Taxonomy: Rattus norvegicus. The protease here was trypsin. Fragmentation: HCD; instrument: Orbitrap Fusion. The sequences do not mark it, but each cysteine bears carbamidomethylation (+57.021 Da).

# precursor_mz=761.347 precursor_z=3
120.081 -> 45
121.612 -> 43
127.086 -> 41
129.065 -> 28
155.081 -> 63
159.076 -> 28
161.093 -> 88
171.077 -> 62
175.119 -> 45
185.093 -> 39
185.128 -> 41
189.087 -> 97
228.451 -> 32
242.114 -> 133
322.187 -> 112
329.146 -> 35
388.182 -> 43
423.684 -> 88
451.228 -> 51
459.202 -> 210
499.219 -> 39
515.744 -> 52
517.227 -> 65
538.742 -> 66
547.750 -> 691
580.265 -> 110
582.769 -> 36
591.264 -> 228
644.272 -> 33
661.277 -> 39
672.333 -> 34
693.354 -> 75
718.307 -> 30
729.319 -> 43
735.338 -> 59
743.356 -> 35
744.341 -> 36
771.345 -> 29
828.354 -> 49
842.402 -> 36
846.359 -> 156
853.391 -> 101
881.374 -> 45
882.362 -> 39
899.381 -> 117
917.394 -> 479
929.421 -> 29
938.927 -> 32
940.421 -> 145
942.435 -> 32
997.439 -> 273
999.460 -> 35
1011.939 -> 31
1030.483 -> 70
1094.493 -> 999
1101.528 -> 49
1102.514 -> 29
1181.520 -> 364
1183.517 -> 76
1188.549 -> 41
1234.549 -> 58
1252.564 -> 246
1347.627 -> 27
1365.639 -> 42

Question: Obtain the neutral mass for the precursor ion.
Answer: 2281.019 Da, calculated as (m/z − 1.00728) × 3.

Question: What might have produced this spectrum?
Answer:
1. TSAGSEGAGQALASPGSCLEEFR | 99%

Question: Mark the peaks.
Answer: 120.081 imm. F, 127.086 int(PG-CO), 129.065 int(AG), 155.081 int(PG), 159.076 int(SA), 161.093 a2, 171.077 b2-H2O, 175.119 y1, 185.093 int(SP), 185.128 int(AL), 189.087 b2, 242.114 b3-H2O, 322.187 y2, 329.146 int(SPGS), 451.228 y3, 499.219 y8²⁺, 538.742 y9-H2O²⁺, 547.750 y9²⁺, 580.265 y4, 591.264 y10²⁺, 644.272 int(PGSCLE), 661.277 b8, 693.354 y5, 718.307 b9, 828.354 b10-H2O, 846.359 b10, 853.391 y6, 899.381 b11-H2O, 917.394 b11, 940.421 y7, 997.439 y8, 1030.483 b12, 1094.493 y9, 1101.528 b13, 1181.520 y10, 1188.549 b14, 1234.549 y11-H2O, 1252.564 y11, 1347.627 y12-H2O, 1365.639 y12

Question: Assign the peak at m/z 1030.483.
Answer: Ion: b12. m/z: 1030.483. Corresponds to the first 12 residues (TSAGSEGAGQAL), charge 1+.

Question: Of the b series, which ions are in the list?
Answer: b2, b8, b9, b10, b11, b12, b13 and b14.